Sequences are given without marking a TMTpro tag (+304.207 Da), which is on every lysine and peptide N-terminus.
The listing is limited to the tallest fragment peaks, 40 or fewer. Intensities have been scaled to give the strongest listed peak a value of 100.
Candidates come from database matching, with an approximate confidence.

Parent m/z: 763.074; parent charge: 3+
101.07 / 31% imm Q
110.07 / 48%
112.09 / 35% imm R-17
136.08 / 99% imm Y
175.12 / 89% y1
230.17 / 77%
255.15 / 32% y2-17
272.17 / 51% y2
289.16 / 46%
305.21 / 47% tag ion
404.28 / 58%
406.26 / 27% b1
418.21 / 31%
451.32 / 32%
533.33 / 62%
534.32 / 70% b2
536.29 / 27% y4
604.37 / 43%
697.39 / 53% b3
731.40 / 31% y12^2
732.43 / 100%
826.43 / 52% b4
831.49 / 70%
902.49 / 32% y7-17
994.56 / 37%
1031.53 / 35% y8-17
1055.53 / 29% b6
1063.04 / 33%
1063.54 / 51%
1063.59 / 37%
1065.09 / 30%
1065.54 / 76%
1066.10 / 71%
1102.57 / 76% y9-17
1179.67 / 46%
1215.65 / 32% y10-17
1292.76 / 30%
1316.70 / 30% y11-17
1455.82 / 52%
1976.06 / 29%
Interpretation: TQYEQTLAELNRYTPR
Probability correct: 0.99
Modifications: only the fixed ones
Calculated mass: 2286.1929 Da
Backbone bonds with an ion: 8 of 15
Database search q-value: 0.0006
Source protein: Protein kinase C and casein kinase II substrate protein 3 (Pacsin3, Q99JB8)
Residues: 204-219
Protein's organism: Mus musculus
Observed mass: 2286.200 Da
Order not shown by the fragments: Q5-T6, L7-R12, Y13-T14
Likely interfering peptide: VEAQVYILSKEEGGR, charge 3, m/z 762.77; its peaks: 289.16 y3, 418.21 y4, 533.33 b2, 604.37 b3, 732.43 b4, 831.49 b5, 994.56 b6, 1179.67 y8, 1292.76 y9, 1455.82 y10

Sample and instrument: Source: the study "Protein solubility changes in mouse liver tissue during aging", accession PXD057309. Organism(s): Mus musculus. Sample details: run type: fraction series; material: liver; fraction: 48. Digestion protease: trypsin. Mass spectrometer: Orbitrap Exploris 480. Fragmentation method: HCD.